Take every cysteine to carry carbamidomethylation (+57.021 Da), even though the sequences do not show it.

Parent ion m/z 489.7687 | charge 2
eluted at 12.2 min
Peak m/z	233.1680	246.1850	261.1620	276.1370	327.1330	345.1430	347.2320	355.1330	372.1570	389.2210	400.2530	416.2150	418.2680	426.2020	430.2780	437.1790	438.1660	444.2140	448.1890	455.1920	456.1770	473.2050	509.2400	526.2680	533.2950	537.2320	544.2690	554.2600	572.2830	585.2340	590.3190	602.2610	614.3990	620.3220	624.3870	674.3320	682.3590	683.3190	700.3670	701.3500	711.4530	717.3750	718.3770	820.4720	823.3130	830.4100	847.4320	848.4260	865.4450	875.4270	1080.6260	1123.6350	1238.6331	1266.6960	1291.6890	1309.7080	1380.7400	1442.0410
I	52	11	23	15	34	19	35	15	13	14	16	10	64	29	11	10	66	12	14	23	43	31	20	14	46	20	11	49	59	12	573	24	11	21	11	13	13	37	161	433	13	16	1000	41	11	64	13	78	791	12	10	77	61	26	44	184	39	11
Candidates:
- IFQGDATVK (confidence 0.99)
Modifications: none; Precursor error: +4.7 ppm; Explained intensity: 74%; Measured neutral mass: 977.523 Da
Ions assigned: 246.1850 [y2], 347.2320 [y3], 418.2680 [y4], 533.2950 [y5], 590.3190 [y6], 718.3770 [y7], 865.4450 [y8], 261.1620 [b2], 389.2210 [b3], 400.2530 [y4-H2O], 700.3670 [y7-H2O], 701.3500 [y7-NH3], 847.4320 [y8-H2O], 848.4260 [y8-NH3], 233.1680 [a2], 276.1370 [internal FQ], 345.1430 [internal GDAT], 372.1570 [internal QGDA], 448.1890 [internal FQGD]

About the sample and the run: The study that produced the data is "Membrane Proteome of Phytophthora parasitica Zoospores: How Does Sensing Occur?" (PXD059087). The sample is from Phytophthora nicotianae. Conditions of this sample: material: zoospore flagella membrane fraction; time: zoospore stage; medium: V8 liquid medium, then 2% water agar for 7 days, zoospores released in water; extract: membrane-enriched (Mem-PER), SDS-PAGE gel band in-gel tryptic digest. Protein digestion was performed with trypsin. Run on timsTOF Pro.